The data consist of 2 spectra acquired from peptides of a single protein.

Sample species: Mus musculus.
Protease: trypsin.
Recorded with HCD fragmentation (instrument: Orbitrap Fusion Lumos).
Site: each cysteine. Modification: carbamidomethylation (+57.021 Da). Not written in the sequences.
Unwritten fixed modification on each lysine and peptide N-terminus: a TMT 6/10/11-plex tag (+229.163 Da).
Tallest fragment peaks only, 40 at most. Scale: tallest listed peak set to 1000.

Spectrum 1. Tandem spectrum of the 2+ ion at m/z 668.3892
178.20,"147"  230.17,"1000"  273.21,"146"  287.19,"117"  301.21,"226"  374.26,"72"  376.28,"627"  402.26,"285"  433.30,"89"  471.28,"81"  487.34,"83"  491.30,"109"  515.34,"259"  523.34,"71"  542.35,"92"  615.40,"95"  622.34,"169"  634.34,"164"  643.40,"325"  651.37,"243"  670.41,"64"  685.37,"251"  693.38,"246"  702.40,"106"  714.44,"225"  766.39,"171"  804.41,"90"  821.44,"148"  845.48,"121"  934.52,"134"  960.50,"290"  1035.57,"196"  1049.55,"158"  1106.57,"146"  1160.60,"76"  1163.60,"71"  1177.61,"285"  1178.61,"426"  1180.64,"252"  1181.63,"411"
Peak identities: y1 376.28, y2 491.30, y3 622.34, y4 693.38, y5 821.44, y6 934.52, y7 1035.57, b1 301.21, b2 402.26, b3 515.34, b4 643.40, b5 714.44, b6 845.48, b7 960.50, y5-NH3 804.41, a1 273.21, a2 374.26, a3 487.34, a4 615.40, tag ion 230.17
Putative peptide: ATLQAMDK (secure, 99%)

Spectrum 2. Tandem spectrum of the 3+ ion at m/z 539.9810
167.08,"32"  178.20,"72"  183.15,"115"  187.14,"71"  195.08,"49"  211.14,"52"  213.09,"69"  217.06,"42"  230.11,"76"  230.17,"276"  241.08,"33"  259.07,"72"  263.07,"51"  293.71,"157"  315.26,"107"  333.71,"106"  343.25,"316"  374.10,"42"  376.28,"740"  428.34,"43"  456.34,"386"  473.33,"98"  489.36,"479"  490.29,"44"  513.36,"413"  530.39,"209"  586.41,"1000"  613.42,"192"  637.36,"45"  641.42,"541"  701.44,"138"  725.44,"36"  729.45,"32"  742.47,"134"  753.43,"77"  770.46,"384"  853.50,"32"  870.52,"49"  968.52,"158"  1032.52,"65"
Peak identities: y1 376.28, y2 489.36, y3 586.41, y3++ 293.71, y4 701.44, b1 343.25, b2 456.34, b3 513.36, b4 641.42, b5 770.46, b7 1032.52, b5-NH3 753.43, b6-CH4SO 853.50, b7-CH4SO 968.52, a1 315.26, a2 428.34, a4 613.42, a5 742.47, int(PL-CO) 183.15, int(PL) 211.14, int(DP) 213.09, int(M(+15.99)D) 263.07, tag ion 230.17
Putative peptide: LLGQEM(+15.99)DPLK (secure, 99%)

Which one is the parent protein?
Kynurenine--oxoglutarate transaminase 1 (Kyat1, Q8BTY1).

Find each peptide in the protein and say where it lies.
LLGQEMDPLK (83-92), ATLQAMDK (406-413).

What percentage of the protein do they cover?
Covered: 18 of 424 residues = 4%.